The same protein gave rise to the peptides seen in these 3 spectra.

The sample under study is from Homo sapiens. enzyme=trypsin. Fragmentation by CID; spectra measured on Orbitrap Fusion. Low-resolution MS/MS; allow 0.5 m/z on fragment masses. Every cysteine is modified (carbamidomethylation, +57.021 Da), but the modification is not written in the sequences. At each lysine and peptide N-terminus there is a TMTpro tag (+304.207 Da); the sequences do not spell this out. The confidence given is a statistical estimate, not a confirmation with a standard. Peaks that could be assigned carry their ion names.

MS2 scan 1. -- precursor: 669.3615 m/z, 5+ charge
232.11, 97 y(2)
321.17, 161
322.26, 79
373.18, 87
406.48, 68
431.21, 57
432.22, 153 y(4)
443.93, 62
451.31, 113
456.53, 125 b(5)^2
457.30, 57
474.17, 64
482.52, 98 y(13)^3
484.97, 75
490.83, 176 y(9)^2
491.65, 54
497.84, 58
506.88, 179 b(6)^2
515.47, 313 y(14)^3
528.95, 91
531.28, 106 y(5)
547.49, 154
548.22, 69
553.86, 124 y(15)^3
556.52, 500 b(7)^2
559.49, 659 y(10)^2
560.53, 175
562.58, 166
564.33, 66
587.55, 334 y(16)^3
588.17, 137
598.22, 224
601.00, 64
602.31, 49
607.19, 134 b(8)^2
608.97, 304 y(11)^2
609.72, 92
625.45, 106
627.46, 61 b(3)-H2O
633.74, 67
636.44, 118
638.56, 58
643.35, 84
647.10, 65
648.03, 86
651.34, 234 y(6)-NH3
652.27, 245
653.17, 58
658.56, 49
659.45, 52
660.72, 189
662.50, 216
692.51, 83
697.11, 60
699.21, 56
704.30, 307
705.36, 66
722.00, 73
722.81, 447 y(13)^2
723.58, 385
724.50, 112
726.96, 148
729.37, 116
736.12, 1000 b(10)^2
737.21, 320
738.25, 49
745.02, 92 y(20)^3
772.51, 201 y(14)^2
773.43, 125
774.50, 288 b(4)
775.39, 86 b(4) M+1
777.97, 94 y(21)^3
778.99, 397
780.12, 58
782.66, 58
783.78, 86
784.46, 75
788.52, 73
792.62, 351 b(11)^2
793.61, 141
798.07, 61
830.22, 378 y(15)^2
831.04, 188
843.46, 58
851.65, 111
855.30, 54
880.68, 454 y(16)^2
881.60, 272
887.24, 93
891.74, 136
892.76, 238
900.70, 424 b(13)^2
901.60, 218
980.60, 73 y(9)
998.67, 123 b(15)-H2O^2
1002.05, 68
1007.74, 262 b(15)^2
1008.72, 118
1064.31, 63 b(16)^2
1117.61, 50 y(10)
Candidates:
1. LQVEHTVTEEITDVDLVHAQIHVAEGR, 99%

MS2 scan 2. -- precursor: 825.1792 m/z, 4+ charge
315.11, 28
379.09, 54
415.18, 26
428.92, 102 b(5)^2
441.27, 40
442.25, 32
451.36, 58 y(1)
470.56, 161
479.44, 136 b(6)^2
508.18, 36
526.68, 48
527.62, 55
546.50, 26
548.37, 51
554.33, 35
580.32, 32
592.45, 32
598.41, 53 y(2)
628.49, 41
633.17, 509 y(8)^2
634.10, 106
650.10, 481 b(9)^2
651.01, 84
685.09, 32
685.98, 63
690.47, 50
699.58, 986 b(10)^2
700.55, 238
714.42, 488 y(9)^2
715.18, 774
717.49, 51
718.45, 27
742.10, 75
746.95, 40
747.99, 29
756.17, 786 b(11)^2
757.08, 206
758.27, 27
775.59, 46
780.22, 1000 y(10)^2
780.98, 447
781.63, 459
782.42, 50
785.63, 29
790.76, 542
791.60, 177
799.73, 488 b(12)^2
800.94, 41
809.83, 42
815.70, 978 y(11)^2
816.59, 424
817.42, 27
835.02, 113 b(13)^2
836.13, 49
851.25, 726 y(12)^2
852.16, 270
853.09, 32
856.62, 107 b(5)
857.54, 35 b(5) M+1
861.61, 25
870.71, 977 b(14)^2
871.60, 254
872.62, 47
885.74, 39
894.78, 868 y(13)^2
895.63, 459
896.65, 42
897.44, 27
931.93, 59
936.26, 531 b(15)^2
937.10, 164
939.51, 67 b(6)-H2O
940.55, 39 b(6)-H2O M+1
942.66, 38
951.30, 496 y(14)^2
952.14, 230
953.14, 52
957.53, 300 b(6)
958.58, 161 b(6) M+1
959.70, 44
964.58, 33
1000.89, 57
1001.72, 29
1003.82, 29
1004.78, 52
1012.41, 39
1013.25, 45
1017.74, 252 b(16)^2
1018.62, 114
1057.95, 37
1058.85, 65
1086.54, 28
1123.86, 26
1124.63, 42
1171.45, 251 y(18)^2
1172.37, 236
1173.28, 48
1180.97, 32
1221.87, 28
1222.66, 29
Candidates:
1. HGEEVTPEDVLSAAMYPDVFAHFK, 99%

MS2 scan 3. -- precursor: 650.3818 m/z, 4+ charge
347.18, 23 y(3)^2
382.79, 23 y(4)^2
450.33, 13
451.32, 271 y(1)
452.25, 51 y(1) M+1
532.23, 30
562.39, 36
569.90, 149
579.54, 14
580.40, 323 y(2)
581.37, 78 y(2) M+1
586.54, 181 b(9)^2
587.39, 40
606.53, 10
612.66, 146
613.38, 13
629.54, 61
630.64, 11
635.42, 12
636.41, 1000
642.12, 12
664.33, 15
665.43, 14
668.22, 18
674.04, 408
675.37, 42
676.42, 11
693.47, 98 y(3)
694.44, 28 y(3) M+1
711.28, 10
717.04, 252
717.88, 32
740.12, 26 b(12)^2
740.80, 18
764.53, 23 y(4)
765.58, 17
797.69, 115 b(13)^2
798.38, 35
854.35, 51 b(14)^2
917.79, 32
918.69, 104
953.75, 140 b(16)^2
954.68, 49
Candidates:
1. VEGRPGASLPPLDLQALEK, 99%

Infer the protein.
Pyruvate carboxylase, mitochondrial (PC, P11498).

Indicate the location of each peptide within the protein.
LQVEHTVTEEITDVDLVHAQIHVAEGR (329-355), VEGRPGASLPPLDLQALEK (974-992), HGEEVTPEDVLSAAMYPDVFAHFK (998-1021).

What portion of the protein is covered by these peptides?
The sequence coverage is 70 of 1178 residues, equal to 6%.